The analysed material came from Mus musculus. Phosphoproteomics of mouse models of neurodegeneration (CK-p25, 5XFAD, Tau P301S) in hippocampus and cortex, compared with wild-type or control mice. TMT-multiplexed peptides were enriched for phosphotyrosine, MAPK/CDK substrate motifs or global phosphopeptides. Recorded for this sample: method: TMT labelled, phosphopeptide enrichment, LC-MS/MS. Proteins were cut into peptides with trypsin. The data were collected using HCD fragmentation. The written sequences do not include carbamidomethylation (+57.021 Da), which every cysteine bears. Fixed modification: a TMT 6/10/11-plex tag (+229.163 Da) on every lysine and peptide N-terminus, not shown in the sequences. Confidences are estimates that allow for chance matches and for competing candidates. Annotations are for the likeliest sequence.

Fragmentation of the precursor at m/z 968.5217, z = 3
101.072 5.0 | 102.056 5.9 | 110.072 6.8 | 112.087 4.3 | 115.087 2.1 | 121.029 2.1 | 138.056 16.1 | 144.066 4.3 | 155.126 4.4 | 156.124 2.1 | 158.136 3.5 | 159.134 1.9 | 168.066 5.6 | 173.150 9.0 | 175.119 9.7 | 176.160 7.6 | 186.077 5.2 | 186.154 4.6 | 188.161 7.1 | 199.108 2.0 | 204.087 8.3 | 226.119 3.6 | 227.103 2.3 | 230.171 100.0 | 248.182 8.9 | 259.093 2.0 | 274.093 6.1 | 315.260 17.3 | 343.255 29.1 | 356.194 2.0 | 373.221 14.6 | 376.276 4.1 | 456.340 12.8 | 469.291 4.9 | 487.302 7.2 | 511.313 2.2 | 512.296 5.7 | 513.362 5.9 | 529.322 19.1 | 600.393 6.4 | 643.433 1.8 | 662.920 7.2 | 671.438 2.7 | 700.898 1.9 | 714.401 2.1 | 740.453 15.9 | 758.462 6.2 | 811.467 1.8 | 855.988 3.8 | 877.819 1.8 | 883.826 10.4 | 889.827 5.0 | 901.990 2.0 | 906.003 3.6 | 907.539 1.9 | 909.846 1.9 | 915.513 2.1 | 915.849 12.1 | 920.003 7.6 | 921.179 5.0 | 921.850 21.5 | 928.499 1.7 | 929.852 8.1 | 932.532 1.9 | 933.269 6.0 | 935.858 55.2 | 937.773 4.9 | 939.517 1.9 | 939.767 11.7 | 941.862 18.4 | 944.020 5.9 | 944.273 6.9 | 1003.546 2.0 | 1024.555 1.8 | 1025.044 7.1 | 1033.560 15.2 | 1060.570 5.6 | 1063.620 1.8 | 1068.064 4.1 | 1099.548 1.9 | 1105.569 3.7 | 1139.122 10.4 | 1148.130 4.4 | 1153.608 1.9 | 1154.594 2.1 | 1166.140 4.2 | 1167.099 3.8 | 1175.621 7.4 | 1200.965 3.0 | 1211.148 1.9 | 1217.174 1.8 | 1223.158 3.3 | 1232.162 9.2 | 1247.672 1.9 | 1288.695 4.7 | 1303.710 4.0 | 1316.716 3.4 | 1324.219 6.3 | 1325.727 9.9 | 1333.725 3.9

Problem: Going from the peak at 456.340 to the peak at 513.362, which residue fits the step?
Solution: The gap comes to 57.022. The residue that fits is glycine (G), residue mass 57.021.

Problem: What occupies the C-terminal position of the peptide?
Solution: Arginine (R)

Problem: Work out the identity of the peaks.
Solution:
- 175.12: y1 +R
- 373.22: y3 +PT
- 529.32: y4 +R
- 662.92: y9^2+
- 855.99: y12^2+ +EQE
- 1033.56: y15^2+ +PEE
- 343.26: b1 +I
- 456.34: b2 +L
- 513.36: b3 +G
- 600.39: b4 +S
- 671.44: b5 +A
- 356.19: y3-NH3
- 511.31: y4-H2O
- 512.30: y4-NH3
- 1024.56: y15-H2O^2+
- 1025.04: y15-NH3^2+
- 1068.06: y16-H3PO4^2+
- 1175.62: y19-H3PO4^2+
- 1232.16: y20-H3PO4^2+
- 740.45: b6-H3PO4
- 920.00: b13-H3PO4^2+
- 1139.12: b17-H3PO4^2+
- 1217.17: b18-H3PO4^2+
- 315.26: a1
- 643.43: a5
- 935.86: parent-H3PO4^3+
- 101.07: Q immonium
- 102.06: E immonium
- 112.09: R-NH3 immonium
- 230.17: cleaved tag

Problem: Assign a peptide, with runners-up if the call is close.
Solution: ILGSAS[Phospho]PEEEQEKPILDRPTR [secure, 99%]

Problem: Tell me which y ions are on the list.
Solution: y1, y3, y4, y9, y12 and y15.